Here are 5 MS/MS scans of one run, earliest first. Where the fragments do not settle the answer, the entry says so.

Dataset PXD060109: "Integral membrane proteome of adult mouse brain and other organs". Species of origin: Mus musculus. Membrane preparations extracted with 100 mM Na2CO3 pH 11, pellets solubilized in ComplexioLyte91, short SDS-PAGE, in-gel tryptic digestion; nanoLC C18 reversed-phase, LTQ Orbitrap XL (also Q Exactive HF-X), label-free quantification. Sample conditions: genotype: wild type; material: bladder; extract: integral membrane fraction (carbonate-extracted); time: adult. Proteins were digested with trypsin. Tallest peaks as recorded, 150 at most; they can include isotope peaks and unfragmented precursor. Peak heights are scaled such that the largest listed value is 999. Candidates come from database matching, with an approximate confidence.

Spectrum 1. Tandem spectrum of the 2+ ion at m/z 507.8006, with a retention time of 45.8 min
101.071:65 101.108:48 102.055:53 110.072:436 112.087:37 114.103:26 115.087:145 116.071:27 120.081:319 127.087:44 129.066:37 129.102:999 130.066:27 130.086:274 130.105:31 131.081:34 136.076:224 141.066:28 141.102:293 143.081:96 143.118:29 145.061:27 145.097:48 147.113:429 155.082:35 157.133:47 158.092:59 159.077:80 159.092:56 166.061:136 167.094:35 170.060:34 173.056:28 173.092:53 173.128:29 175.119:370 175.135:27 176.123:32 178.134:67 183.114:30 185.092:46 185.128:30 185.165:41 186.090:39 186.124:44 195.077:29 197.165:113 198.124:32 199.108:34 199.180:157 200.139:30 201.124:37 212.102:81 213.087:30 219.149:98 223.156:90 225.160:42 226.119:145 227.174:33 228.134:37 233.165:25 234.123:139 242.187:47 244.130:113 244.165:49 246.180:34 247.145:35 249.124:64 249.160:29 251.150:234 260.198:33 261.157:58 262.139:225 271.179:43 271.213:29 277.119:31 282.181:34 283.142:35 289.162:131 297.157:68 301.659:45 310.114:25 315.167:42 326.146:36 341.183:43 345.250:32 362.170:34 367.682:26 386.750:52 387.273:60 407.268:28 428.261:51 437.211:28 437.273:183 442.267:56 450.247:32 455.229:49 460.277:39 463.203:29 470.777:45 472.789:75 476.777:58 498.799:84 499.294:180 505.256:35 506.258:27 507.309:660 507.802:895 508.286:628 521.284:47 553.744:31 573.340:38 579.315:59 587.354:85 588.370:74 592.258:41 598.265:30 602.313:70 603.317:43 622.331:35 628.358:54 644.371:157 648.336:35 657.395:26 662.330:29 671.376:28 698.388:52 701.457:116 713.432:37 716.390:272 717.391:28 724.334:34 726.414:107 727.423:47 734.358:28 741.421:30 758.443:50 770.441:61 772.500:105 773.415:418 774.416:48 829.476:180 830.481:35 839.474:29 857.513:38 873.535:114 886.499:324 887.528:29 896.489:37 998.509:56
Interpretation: KLEAE(+57.02)IVR
P(correct): 0.75
Fragment annotation: [(507.802, "precursor^2+"), (773.415, "y6"), (175.119, "y1"), (886.499, "y7"), (644.371, "y5"), (498.799, "precursor-18^2+"), (387.273, "y3"), (158.092, "y1-17"), (442.267, "b4"), (102.055, "immonium E"), (774.416, "y6 M+1"), (101.108, "a1"), (242.187, "b2"), (225.160, "b2-17"), (573.340, "y4"), (112.087, "immonium R-17"), (176.123, "y1 M+1"), (741.421, "b6")]

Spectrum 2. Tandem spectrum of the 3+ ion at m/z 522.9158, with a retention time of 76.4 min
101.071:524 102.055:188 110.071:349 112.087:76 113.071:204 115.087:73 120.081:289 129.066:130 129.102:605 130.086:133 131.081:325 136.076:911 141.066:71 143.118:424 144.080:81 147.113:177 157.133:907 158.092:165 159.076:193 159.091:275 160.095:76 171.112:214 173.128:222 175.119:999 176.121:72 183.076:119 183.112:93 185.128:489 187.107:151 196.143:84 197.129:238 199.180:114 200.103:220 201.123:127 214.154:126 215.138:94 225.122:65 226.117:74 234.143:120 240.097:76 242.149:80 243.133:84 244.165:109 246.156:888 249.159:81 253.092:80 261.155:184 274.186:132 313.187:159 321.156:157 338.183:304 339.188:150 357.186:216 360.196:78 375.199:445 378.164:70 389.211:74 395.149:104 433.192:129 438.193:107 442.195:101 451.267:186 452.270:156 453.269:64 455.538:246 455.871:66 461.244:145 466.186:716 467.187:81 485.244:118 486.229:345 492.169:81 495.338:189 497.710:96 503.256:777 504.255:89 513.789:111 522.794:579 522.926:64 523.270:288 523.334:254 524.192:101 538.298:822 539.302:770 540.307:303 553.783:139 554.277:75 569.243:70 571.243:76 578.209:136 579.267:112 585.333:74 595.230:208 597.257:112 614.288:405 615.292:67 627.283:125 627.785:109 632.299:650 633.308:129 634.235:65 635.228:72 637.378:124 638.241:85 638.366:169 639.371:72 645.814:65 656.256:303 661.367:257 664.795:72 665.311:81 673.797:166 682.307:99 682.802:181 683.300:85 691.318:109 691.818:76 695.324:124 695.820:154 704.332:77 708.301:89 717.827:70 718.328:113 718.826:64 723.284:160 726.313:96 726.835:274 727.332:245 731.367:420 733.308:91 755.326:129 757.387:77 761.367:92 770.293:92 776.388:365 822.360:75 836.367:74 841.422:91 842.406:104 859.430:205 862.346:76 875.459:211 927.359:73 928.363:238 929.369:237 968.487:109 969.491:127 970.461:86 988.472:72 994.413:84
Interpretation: IAQLEEQVEQEAR, carrying an aluminium ion in place of three protons (+23.958 Da) at an undetermined site
P(correct): 0.90
Fragment annotation: [(175.119, "y1"), (157.133, "a2"), (246.156, "y2"), (503.256, "y4"), (632.299, "y5"), (101.071, "immonium Q"), (185.128, "b2"), (375.199, "y3"), (731.367, "y6"), (614.288, "y5-18"), (486.229, "y4-17"), (357.186, "y3-18"), (859.430, "y7"), (102.055, "immonium E"), (682.802, "y11-18^2+"), (158.092, "y1-17"), (313.187, "b3"), (485.244, "y4-18"), (718.328, "y12-18^2+"), (842.406, "y7-17"), (524.192, "int(QLEE(+23.96))"), (497.710, "y8-18^2+"), (841.422, "y7-18"), (504.255, "y4 M+1"), (683.300, "y11-18^2+ M+1"), (994.413, "y8-18"), (112.087, "immonium R-17"), (571.243, "y9^2+"), (836.367, "b7"), (176.121, "y1 M+1"), (615.292, "y5-18 M+1"), (718.826, "y12-18^2+ M+1")]

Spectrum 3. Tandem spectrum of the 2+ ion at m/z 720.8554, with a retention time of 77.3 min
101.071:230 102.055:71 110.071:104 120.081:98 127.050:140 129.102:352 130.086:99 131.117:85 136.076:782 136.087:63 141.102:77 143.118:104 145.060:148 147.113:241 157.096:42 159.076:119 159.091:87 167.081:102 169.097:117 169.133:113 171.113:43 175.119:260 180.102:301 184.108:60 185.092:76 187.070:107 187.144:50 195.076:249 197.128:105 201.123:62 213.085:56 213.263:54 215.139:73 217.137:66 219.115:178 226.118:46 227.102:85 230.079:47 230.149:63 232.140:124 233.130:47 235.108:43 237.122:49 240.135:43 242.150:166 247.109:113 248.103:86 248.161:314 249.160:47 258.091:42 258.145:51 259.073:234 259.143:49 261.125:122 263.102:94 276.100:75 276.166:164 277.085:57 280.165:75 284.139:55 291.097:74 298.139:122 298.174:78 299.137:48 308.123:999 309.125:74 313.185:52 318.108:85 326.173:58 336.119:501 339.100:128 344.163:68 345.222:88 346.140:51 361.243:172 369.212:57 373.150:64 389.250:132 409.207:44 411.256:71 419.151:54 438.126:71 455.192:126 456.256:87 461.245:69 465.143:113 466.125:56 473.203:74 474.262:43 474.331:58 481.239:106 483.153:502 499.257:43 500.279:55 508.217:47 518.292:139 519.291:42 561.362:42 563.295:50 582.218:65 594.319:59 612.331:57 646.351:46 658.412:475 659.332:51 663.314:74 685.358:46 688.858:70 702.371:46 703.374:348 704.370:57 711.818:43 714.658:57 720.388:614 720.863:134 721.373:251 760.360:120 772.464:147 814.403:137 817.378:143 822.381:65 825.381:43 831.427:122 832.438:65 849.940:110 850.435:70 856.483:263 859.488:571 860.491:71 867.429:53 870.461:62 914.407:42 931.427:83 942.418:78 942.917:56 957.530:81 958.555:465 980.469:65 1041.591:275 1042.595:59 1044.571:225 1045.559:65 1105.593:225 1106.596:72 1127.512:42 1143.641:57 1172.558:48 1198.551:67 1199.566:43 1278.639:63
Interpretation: D(+57.02)YM(+15.99)VSNPSLITK
P(correct): 0.45
Next best: (+57.02)-DYM(+15.99)VSNPSLITK - 0.25
Fragment annotation under the best match: [(308.123, "a2"), (136.076, "immonium Y"), (859.488, "y8"), (483.153, "b3"), (336.119, "b2"), (658.412, "y6"), (958.555, "y9"), (129.102, "y1-18"), (248.161, "y2"), (1041.591, "y10-64"), (147.113, "y1"), (1105.593, "y10"), (361.243, "y3"), (145.060, "a1"), (772.464, "y7"), (465.143, "b3-18"), (130.086, "y1-17"), (318.108, "b2-18"), (298.174, "int(PSL)"), (280.165, "int(PSL-18)"), (309.125, "a2 M+1"), (1106.596, "y10 M+1"), (860.491, "y8 M+1"), (688.858, "precursor-64^2+"), (582.218, "b4"), (230.149, "y2-18"), (1042.595, "y10-64 M+1"), (474.331, "y4"), (299.137, "int(SNP)"), (561.362, "y5")]

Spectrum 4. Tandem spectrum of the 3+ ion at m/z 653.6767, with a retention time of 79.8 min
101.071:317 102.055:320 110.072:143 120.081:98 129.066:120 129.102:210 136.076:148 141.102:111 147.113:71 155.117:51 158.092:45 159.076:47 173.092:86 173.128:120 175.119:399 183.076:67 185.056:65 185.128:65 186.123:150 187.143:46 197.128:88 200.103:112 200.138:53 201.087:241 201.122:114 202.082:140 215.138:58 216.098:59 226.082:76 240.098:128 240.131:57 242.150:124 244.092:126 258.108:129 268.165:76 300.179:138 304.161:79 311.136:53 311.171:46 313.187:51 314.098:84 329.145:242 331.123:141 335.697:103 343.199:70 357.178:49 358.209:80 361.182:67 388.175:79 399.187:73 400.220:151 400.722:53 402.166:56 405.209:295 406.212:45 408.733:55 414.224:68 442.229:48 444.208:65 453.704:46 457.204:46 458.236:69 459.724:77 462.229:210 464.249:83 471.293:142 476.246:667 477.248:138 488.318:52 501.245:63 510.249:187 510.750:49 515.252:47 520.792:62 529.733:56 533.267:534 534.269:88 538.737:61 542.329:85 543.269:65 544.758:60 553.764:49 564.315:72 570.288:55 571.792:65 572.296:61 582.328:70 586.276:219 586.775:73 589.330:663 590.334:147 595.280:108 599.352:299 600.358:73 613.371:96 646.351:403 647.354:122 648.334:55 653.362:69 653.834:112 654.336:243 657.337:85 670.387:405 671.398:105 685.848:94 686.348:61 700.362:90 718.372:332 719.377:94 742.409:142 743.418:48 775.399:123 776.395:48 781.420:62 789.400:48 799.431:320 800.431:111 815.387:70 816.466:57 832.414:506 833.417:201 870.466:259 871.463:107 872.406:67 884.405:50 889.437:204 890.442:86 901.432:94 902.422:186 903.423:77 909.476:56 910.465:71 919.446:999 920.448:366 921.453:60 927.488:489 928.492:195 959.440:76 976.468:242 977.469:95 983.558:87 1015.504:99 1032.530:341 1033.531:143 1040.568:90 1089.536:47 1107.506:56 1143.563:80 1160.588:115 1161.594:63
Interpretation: (+57.02)-KATLQAEQLSNELATER
P(correct): 0.60
Next best: K(+57.02)ATLQAEQLSNELATER - 0.25
Fragment annotation under the best match: [(919.446, "y8"), (476.246, "y4"), (589.330, "y5"), (832.414, "y7"), (927.488, "b8"), (670.387, "b6"), (175.119, "y1"), (920.448, "y8 M+1"), (1032.530, "y9"), (718.372, "y6"), (102.055, "immonium E"), (799.431, "b7"), (101.071, "immonium Q"), (599.352, "b5"), (405.209, "y3"), (329.145, "int(QAE)"), (201.087, "int(AE)"), (833.417, "y7 M+1"), (928.492, "b8 M+1"), (902.422, "y8-17"), (400.220, "b7^2+"), (186.123, "b1"), (590.334, "y5 M+1"), (1033.531, "y9 M+1"), (471.293, "b4"), (331.123, "int(SNE)"), (202.082, "int(SN)"), (477.248, "y4 M+1"), (300.179, "b5^2+"), (258.108, "int(EQ)"), (240.098, "int(EQ-18)"), (244.092, "int(NE)"), (242.150, "int(LQ)"), (173.128, "int(LS-28)"), (1160.588, "y10"), (201.122, "int(LS)"), (200.103, "int(QA)"), (800.431, "b7 M+1"), (335.697, "b6^2+"), (1015.504, "y9-17"), (120.081, "b2-18^2+"), (685.848, "b12^2+"), (901.432, "y8-18"), (719.377, "y6 M+1"), (700.362, "y6-18"), (1040.568, "b9"), (197.128, "int(TL-18)"), (173.092, "int(AT)"), (464.249, "b8^2+"), (1143.563, "y10-17"), (358.209, "b3"), (304.161, "y2"), (903.423, "y8-17 M+1"), (226.082, "int(NE-18)"), (600.358, "b5 M+1"), (910.465, "b8-17"), (582.328, "b5-17"), (815.387, "y7-17"), (343.199, "int(TLQ)"), (458.236, "y4-18"), (183.076, "int(AE-18)"), (571.792, "y10-18^2+"), (444.208, "int(LSNE)"), (185.128, "int(LA)"), (1161.594, "y10 M+1"), (781.420, "b7-18"), (520.792, "b9^2+"), (572.296, "y10-18^2+ M+1"), (686.348, "b12^2+ M+1"), (921.453, "y8 M+2"), (216.098, "int(NE-28)"), (215.138, "int(TL)"), (240.131, "b2-17"), (909.476, "b8-18"), (400.722, "b7^2+ M+1"), (311.136, "int(QAE-18)"), (313.187, "int(LQA)"), (357.178, "int(NEL)"), (442.229, "int(LQAE)"), (187.143, "int(TL-28)"), (457.204, "int(QAEQ)"), (406.212, "y3 M+1"), (158.092, "y1-17")]

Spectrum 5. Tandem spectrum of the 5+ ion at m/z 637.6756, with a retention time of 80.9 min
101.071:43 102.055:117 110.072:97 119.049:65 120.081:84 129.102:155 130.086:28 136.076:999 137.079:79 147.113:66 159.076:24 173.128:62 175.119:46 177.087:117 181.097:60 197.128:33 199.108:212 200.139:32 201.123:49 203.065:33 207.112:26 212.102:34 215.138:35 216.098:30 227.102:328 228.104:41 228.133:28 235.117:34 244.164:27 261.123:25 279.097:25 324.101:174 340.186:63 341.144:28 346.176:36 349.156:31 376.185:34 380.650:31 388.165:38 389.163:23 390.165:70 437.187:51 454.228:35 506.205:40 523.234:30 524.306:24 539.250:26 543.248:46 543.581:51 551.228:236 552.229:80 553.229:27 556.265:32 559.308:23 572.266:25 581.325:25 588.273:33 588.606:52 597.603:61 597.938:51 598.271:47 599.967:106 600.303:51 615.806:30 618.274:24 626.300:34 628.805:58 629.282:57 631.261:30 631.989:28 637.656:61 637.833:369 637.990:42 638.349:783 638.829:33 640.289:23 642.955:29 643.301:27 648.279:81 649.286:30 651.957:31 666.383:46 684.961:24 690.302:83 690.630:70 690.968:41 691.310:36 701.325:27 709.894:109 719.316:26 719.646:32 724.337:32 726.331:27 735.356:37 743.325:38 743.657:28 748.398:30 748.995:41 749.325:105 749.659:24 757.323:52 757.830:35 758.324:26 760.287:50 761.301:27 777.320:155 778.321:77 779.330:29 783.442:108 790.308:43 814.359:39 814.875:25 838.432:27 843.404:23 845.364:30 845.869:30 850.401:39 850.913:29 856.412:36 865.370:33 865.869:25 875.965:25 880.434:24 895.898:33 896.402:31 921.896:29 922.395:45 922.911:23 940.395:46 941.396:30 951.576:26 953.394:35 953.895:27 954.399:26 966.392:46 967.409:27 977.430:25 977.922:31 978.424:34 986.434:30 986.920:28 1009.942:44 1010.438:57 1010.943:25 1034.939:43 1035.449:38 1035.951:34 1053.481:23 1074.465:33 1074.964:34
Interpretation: YC(+57.02)LNPEYPELSEPTHNHHPHNYYN(+0.98)SA
P(correct): 0.45
Next best: YC(+57.02)LNPEYPELSEPTHNHHPHN(+0.98)YYNSA - 0.40
Fragment annotation under the best match: [(136.076, "immonium Y"), (551.228, "b4"), (324.101, "b2"), (777.320, "b6"), (102.055, "immonium E"), (177.087, "y2"), (749.325, "a6"), (110.072, "immonium H"), (648.279, "b5"), (552.229, "b4 M+1"), (137.079, "immonium Y M+1"), (778.321, "b6 M+1"), (390.165, "int(PEY)"), (340.186, "int(PEL)"), (1010.438, "y17^2+ M+1"), (437.187, "b3"), (760.287, "b6-17"), (940.395, "b7"), (966.392, "y8"), (1009.942, "y17^2+"), (748.995, "y19^3+"), (388.165, "int(C(+57.02)LN)"), (953.394, "y16^2+"), (454.228, "int(LNPE)"), (1074.964, "y18^2+ M+1"), (1074.465, "y18^2+"), (556.265, "int(PELSE)"), (631.261, "b5-17"), (845.869, "y14^2+ M+1"), (941.396, "b7 M+1"), (649.286, "b5 M+1"), (523.234, "a4"), (845.364, "y14^2+"), (779.330, "b6 M+2"), (341.144, "int(NPE)"), (953.895, "y16^2+ M+1"), (553.229, "b4 M+2"), (954.399, "y16^2+ M+2"), (1010.943, "y17^2+ M+2"), (159.076, "y2-18")]